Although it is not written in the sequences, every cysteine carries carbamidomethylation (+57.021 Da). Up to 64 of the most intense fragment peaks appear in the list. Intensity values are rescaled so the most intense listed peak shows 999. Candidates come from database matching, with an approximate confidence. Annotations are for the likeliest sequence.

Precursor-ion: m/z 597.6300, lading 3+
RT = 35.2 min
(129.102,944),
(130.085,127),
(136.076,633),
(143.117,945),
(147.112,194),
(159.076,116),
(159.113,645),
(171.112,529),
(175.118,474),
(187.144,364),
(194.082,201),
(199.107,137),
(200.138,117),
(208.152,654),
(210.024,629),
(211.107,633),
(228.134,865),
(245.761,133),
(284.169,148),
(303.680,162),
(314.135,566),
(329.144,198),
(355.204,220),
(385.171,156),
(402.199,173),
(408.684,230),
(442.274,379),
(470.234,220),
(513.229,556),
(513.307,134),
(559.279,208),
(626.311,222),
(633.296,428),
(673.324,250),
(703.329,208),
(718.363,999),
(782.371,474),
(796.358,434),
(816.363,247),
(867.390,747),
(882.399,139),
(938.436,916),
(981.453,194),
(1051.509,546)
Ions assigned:
129.102,y1-H2O
130.085,y1-NH3
136.076,imm. Y
147.112,y1
200.138,a2
211.107,b2-NH3
228.134,b2
284.169,y2
314.135,internal PTD
355.204,y3
385.171,internal PTDA
470.234,y4
513.229,internal PTDAQ
626.311,internal PTDAQL
633.296,y5
782.371,y14(2+)
796.358,y6
867.390,y7
938.436,y8
1051.509,y9
Sequence: VQPTDAQLAAYYDAHK (99%)
Mods: none
Theoretical neutral mass: 1789.8635 Da
Precursor mass error: +2.6 ppm
Intensity explained: 52%
Bond coverage: 10 of 15
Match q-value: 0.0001
Neutral mass: 1789.868 Da

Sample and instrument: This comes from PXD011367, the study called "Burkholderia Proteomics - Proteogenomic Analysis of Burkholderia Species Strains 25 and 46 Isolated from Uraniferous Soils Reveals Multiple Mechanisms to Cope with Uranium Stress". The sample analysed here came from Burkholderia sp. H5.7(2011). Sample details: strain: SRS-46; genome: SAMN08567954; material: cells; treatment: untreated (no uranium); dose: 0 µM uranium; time: 1 day; medium: 4 M medium with 0.04% yeast extract. Peptides were produced with trypsin as the protease. The instrument was Q Exactive.